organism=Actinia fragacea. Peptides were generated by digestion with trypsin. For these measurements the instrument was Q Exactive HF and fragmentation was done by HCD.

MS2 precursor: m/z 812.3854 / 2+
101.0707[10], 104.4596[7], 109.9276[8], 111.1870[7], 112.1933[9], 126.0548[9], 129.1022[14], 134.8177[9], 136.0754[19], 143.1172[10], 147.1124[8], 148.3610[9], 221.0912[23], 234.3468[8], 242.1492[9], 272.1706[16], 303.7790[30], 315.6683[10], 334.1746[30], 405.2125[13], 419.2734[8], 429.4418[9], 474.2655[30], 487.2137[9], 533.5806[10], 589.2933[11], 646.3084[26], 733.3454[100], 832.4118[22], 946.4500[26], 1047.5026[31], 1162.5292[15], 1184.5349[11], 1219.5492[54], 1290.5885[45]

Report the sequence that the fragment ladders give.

Precursor record: m/z 812.3854 | charge 2+ | neutral mass 1622.756 Da.

Start at 19.018 (water plus a proton) and follow the y series from the C-terminus:
y1 147.1124: +128.0946 = K
y ion 474.2655: +327.1531 = a gap (residues unknown)
y ion 589.2933: +115.0278 = D
y ion 646.3084: +57.0151 = G
y ion 733.3454: +87.0370 = S
y ion 832.4118: +99.0664 = V
y ion 946.4500: +114.0382 = N
y ion 1047.5026: +101.0526 = T
y ion 1162.5292: +115.0266 = D
y ion 1219.5492: +57.0200 = G
y ion 1290.5885: +71.0393 = A
Subtract the last y ion from the whole peptide (MH+): 333.18 = a gap (residues unknown)

b ladder, starting at 1.007 for a proton, read from the N-terminus:
b2 221.0912: +220.0839 = a gap that fits G + Y (order open)
b3 334.1746: +113.0834 = L/I
b4 405.2125: +71.0379 = A

What the steps support is <gap 220.0839>LAGDTNVSGD<gap 327.1531>K; they leave the rest open. Leu and Ile weigh the same, so both are written L.

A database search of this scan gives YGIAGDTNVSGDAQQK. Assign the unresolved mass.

Gap 220.0839 -> YG (220.085)
Gap 327.1531 -> AQQ (327.154)
The peptide's calculated mass is 1622.754 Da.

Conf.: very high, 99%
Annotation: 101.0707 (imm(Q)) | 129.1022 (y1-H2O) | 136.0754 (imm(Y)) | 147.1124 (y1) | 221.0912 (b2) | 242.1492 (internal GIA) | 334.1746 (b3) | 405.2125 (b4) | 474.2655 (y4) | 589.2933 (y5) | 646.3084 (y6) | 733.3454 (y7) | 832.4118 (y8) | 946.4500 (y9) | 1047.5026 (y10) | 1162.5292 (y11) | 1219.5492 (y12) | 1290.5885 (y13)